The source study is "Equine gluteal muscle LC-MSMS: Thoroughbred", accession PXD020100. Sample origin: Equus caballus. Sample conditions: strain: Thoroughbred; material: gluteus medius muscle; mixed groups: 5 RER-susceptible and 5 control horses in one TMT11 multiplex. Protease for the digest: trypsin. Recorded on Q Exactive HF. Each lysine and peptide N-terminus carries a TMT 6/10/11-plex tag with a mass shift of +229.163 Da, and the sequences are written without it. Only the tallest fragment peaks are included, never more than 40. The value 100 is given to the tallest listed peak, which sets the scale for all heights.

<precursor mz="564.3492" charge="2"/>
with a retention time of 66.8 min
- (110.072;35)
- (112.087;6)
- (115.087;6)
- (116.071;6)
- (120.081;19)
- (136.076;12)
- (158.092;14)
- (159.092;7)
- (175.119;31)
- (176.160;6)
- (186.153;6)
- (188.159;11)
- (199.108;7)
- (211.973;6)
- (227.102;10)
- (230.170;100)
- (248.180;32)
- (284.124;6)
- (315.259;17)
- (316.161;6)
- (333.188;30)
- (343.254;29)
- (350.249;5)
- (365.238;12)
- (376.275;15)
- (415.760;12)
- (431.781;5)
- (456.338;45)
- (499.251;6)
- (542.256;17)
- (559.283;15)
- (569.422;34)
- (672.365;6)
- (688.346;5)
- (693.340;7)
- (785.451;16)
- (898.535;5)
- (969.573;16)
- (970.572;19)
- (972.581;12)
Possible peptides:
#1 ILIPEGTR - very strong
Modifications: only the fixed ones; Molecular formula: C48[13C]4H91N12[15N]O14; Precursor error: -6.6 ppm; Species: Equus caballus
Interpreted peaks:
- y1+, 175.119
- y3+, 333.188
- y5+, 559.283
- y6+, 672.365
- y7+, 785.451
- b1+, 343.254
- b2+, 456.338
- b3+, 569.422
- y1-NH3+, 158.092
- y3-NH3+, 316.161
- y5-NH3+, 542.256
- a1+, 315.259
- internal-PEG, 284.124
- immonium R-NH3, 112.087
- tag ion, 230.170